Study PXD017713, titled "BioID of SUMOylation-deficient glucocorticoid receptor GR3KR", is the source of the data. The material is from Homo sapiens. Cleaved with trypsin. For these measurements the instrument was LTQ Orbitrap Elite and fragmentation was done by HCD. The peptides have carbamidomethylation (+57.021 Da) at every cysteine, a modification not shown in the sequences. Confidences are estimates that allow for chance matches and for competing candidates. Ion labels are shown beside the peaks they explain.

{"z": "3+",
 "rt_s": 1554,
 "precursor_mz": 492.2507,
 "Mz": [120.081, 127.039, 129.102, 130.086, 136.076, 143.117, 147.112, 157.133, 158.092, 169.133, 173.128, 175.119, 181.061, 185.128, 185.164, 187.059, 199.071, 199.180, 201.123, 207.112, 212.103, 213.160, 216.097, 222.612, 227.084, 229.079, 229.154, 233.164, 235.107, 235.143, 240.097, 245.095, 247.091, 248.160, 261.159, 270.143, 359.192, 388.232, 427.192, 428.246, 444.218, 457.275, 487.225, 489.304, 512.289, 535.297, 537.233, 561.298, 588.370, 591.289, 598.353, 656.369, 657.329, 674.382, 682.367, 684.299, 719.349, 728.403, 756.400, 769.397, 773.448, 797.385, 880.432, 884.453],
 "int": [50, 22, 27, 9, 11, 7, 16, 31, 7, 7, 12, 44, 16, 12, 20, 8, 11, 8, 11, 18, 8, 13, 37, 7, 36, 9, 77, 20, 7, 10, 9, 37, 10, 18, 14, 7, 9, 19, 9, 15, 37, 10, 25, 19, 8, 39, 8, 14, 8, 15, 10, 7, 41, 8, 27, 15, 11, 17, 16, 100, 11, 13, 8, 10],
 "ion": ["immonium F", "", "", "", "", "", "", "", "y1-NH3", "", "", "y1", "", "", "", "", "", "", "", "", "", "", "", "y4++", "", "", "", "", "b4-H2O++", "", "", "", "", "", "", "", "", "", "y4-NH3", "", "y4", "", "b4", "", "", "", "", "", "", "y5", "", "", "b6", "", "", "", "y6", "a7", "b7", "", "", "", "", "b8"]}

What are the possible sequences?
RSQDLGVQFPGDR
Est. probability: 99%
Likely interfering peptide: SQSFFAAAR, charge 2, m/z 492.75; its peaks: 216.097 b2 | 388.232 y4 | 535.297 y5 | 682.367 y6 | 769.397 y7